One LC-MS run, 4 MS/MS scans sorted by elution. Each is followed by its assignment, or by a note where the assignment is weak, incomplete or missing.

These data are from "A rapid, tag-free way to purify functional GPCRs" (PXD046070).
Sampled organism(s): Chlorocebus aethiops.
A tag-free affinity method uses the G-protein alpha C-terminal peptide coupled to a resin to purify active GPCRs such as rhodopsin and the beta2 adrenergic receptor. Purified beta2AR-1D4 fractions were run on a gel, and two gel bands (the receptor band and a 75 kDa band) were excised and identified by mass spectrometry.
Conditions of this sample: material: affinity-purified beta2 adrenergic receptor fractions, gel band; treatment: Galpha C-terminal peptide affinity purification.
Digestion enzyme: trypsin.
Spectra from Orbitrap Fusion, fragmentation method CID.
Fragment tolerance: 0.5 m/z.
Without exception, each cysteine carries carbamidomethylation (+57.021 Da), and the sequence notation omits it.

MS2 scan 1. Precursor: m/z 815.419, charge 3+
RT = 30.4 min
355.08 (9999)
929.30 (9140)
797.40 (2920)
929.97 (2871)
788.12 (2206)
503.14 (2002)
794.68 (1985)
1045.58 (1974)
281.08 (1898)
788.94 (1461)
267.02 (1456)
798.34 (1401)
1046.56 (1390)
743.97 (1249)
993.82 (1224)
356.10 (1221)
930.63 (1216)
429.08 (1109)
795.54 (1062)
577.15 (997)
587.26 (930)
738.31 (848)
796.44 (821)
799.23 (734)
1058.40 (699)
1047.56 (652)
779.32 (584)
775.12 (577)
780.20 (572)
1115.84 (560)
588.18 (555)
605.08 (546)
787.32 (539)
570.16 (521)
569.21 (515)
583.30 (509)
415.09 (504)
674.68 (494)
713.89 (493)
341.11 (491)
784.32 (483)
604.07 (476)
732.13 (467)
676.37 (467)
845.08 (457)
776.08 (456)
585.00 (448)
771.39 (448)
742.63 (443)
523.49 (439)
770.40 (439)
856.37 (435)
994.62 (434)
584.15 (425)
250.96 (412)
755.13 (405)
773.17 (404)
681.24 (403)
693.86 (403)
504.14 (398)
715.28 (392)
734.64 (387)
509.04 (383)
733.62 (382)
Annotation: 794.68 -> y14^2+, 845.08 -> y15^2+ +T, 929.30 -> y17^2+ +PA, 993.82 -> y18^2+ +E, 743.97 -> y20^3+ +NE, 587.26 -> b5, 856.37 -> b8 +PAT, 569.21 -> b5-H2O, 738.31 -> b7-NH3
Interpretation: TLNEEPATPEPEVEPPRAPELK picked at isotope +1
How sure: high
Competing matches: nothing close

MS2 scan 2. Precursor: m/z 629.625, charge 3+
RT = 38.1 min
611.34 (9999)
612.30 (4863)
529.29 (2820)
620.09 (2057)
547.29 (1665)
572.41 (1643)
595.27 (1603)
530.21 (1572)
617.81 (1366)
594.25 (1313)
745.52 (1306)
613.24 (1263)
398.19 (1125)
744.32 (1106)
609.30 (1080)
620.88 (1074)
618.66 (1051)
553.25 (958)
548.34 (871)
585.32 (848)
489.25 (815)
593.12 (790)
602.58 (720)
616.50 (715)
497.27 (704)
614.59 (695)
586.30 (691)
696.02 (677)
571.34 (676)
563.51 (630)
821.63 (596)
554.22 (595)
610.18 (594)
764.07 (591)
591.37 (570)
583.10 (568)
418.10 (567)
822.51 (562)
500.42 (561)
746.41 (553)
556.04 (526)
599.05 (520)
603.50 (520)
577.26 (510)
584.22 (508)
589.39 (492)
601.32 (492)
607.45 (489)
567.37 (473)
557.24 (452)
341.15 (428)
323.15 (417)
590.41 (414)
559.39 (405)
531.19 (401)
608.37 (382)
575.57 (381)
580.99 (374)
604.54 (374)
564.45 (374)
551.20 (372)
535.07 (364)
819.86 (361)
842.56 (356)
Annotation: 341.15 -> y3 +HQG, 398.19 -> y4 +G, 497.27 -> y5 +V, 572.41 -> y11^2+, 744.32 -> b6, 745.52 -> b13^2+
Interpretation: LLCEDLPGTEDFVGHQG
How sure: moderate
Competing matches: nothing close

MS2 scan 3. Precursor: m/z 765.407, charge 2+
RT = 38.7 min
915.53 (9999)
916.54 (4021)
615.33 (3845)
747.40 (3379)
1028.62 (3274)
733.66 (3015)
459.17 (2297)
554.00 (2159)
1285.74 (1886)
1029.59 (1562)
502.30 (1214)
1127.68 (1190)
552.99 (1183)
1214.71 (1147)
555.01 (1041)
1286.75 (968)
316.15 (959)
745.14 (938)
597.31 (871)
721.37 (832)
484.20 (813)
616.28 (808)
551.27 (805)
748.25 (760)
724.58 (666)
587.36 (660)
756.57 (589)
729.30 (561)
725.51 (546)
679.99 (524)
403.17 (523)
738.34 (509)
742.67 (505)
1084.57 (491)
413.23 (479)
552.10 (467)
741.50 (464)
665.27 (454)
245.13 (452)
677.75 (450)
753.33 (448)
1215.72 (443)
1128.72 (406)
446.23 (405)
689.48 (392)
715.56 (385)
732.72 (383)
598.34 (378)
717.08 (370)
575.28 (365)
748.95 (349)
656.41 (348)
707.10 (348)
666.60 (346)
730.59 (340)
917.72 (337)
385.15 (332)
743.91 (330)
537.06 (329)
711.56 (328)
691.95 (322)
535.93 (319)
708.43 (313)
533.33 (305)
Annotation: 446.23 -> y3 +WIK, 575.28 -> y4 +E, 915.53 -> y8, 1028.62 -> y9 +I, 1127.68 -> y10 +V, 1214.71 -> y11 +S, 1285.74 -> y12 +A, 717.08 -> y13^2+ +M(ox), 245.13 -> b2 +PM(ox), 316.15 -> b3 +A, 403.17 -> b4 +S, 502.30 -> b5 +V, 615.33 -> b6 +I, 1084.57 -> b11, 656.41 -> y5-H2O, 385.15 -> b4-H2O, 484.20 -> b5-H2O, 597.31 -> b6-H2O, 587.36 -> a6, 756.57 -> prec-H2O^2+, 616.28 -> b6 isotope, 916.54 -> y8 isotope, 1029.59 -> y9 isotope, 1128.72 -> y10 isotope, 1215.72 -> y11 isotope, 1286.75 -> y12 isotope
Interpretation: PM(ox)ASVIPSGVEWIK
How sure: very high
Competing matches: nothing close

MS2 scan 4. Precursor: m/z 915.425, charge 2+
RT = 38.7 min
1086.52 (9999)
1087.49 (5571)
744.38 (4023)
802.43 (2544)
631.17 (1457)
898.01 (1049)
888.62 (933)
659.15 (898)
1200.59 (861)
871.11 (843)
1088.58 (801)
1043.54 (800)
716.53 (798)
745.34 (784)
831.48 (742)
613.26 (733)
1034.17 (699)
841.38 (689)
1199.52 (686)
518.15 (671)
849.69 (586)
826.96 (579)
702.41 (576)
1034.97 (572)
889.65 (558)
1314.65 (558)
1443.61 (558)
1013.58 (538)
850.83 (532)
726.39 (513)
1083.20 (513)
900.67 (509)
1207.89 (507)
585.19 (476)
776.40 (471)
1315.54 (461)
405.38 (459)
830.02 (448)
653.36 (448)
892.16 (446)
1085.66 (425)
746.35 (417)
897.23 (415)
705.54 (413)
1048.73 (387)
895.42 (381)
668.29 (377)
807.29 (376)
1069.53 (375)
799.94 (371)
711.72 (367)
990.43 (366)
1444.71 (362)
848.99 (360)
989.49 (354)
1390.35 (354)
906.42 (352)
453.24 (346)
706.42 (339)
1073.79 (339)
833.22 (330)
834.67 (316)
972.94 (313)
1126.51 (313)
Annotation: 702.41 -> y6, 831.48 -> y7 +E, 989.49 -> y9 +GT, 1086.52 -> y10 +P, 1199.52 -> y11 +L, 1314.65 -> y12 +D, 1443.61 -> y13 +E, 802.43 -> y14^2+ +C, 631.17 -> b5, 744.38 -> b6 +L, 841.38 -> b7 +P, 1069.53 -> y10-NH3, 613.26 -> b5-H2O, 726.39 -> b6-H2O, 745.34 -> b6 isotope, 1087.49 -> y10 isotope, 1315.54 -> y12 isotope, 1444.71 -> y13 isotope
Interpretation: LLCEDLPGTEDFVGHQ
How sure: very high
Competing matches: nothing close